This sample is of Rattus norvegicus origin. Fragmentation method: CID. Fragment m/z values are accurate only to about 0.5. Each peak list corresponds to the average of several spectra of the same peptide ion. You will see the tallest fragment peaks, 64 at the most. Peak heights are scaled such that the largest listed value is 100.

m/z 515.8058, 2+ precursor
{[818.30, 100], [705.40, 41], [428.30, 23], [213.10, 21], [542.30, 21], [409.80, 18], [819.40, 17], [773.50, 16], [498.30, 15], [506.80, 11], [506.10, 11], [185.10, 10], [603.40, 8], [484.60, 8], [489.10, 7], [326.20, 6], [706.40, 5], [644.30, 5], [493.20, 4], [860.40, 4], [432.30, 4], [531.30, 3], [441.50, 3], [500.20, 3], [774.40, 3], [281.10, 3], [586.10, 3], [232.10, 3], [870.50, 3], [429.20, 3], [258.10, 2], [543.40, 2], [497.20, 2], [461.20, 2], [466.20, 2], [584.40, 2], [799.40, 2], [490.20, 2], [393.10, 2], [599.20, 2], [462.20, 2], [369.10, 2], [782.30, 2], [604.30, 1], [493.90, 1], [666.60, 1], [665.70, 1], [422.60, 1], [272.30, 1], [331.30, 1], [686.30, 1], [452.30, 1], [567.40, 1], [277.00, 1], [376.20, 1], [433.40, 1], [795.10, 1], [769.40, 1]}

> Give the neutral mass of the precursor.
Computed: 1029.597 Da. Method: (m/z − 1.00728) × 2.

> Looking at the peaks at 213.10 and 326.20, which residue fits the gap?
Gap: 113.10 | Match: leucine or isoleucine (L/I) | Residue mass: 113.08

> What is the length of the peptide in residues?
A total of 9 residues.

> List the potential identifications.
VIIYNPVGR (prob. 99%)

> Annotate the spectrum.
y2 (232.10), y4 (428.30), y5 (542.30), y6 (705.40), y7 (818.30), y7 2+ (409.80), y8 2+ (466.20), b2 (213.10), b3 (326.20), b4 (489.10), b5 (603.40), a2 (185.10), a4 (461.20), parent-H2O 2+ (506.80), y4 isotope (429.20), b4 isotope (490.20), y5 isotope (543.40), b5 isotope (604.30), y6 isotope (706.40), y7 isotope (819.40)

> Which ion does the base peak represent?
What appears at m/z 818.30 is y7, namely the last 7 residues (IYNPVGR), charge 1+.

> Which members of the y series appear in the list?
y2, y4, y5, y6, y7 and y8.

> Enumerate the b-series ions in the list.
b2, b3, b4 and b5.